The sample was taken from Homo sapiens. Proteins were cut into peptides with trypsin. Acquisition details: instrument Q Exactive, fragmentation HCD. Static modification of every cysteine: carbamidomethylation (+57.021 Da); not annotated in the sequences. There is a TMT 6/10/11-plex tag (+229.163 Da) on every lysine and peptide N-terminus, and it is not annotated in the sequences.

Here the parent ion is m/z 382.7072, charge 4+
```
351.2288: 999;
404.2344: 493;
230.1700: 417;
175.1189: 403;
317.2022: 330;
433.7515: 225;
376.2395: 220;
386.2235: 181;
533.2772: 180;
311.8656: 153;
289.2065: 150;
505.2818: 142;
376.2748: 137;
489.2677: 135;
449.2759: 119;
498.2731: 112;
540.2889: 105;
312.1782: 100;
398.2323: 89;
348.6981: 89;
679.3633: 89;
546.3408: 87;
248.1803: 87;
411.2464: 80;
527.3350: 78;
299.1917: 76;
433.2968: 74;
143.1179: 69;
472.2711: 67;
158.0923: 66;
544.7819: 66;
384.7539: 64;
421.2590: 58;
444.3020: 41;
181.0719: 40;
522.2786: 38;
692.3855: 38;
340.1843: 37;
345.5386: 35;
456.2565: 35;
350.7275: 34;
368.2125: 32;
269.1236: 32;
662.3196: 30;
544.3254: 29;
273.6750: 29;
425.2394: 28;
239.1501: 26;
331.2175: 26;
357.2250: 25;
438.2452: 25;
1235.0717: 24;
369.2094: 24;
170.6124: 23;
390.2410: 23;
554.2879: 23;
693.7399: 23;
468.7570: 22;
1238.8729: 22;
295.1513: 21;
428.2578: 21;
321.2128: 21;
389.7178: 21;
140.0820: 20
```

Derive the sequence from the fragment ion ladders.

The neutral mass calculated from the precursor m/z 382.7072 and charge 4+ is 1526.800 Da.

The y series goes from the C-terminus, and its starting value is water plus a proton (19.018):
y1 175.1189: +156.1011 = R
y2 312.1782: +137.0593 = H
y3 411.2464: +99.0682 = V
y4 540.2889: +129.0425 = E
Final y -> MH+: 987.52 = a stretch that the mass alone does not identify

b series (read from the N-terminus; start 1.007, a proton):
b1 317.2022: +316.1949 = S with the terminal +229.16
b2 404.2344: +87.0322 = S
b3 533.2772: +129.0428 = E
b4 662.3196: +129.0424 = E

Between the cleavages of b 662.3196 and y 540.2889, by the precursor mass: 326.21 = a stretch that the mass alone does not identify

Putting the steps together: SSEE[326.21 Da]EVHR. This is not a full sequence.

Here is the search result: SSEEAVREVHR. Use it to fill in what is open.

Gap 326.21 -> AVR (326.207)
The whole peptide comes to 1526.800 Da, against 1526.800 measured.

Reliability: 0.99
Peak assignments:
175.1189 y1
312.1782 y2
411.2464 y3
540.2889 y4
348.6981 y5^2+
398.2323 y6^2+
433.7515 y7^2+
498.2731 y8^2+
317.2022 b1
404.2344 b2
533.2772 b3
662.3196 b4
158.0923 y1-17
295.1513 y2-17
522.2786 y4-18
679.3633 y5-17
340.1843 y5-17^2+
389.7178 y6-17^2+
425.2394 y7-17^2+
489.2677 y8-18^2+
386.2235 b2-18
289.2065 a1
376.2395 a2
505.2818 a3
456.2565 EAVR internal
230.1700 tag ion